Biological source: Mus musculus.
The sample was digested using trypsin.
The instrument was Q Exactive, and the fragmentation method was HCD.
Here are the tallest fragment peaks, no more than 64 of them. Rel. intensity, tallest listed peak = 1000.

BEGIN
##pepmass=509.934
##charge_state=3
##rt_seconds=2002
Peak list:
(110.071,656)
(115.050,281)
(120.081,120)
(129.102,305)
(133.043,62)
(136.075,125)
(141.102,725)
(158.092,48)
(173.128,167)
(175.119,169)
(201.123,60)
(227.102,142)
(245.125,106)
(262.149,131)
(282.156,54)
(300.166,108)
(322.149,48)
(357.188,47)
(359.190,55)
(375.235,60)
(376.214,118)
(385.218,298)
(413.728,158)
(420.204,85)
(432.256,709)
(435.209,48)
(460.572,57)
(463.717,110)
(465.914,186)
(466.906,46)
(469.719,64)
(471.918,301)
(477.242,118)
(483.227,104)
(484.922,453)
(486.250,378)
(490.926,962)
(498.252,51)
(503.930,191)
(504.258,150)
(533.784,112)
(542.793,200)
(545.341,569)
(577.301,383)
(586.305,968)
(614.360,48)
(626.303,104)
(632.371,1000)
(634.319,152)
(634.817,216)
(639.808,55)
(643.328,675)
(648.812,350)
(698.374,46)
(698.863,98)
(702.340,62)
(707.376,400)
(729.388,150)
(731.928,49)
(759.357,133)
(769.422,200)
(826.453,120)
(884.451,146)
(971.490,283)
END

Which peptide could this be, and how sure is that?
K[GG]NSLSDHSLGISR (secure)

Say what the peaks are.
110.071 Imm-H, 158.092 y1-NH3, 173.128 int(SL-CO), 175.119 y1, 201.123 int(SL), 245.125 y2-NH3, 262.149 y2, 357.188 b2, 375.235 y3, 376.214 y7-H2O^2, 385.218 y7^2, 432.256 y4, 477.242 y9-H2O^2, 483.227 b8-H2O^2, 486.250 y9^2, 503.930 precursor-H2O^3, 504.258 precursor-NH3^3, 533.784 y10-H2O^2, 542.793 y10^2, 545.341 y5, 577.301 y11-H2O^2, 586.305 y11^2, 614.360 y6-H2O, 632.371 y6, 634.319 y12-H2O^2, 634.817 y12-NH3^2, 643.328 y12^2, 759.357 b6, 769.422 y7, 884.451 y8, 971.490 y9

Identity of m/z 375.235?
m/z: 375.235 | Ion: y3 | Description: the last 3 residues (ISR), charge 1+

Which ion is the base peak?
m/z 632.371 is labelled y6, which refers to the last 6 residues (SLGISR), charge 1+.

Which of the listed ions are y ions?
y1, y2, y3, y4, y5, y6, y7, y8, y9, y10, y11 and y12.

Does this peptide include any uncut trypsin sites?
It has none.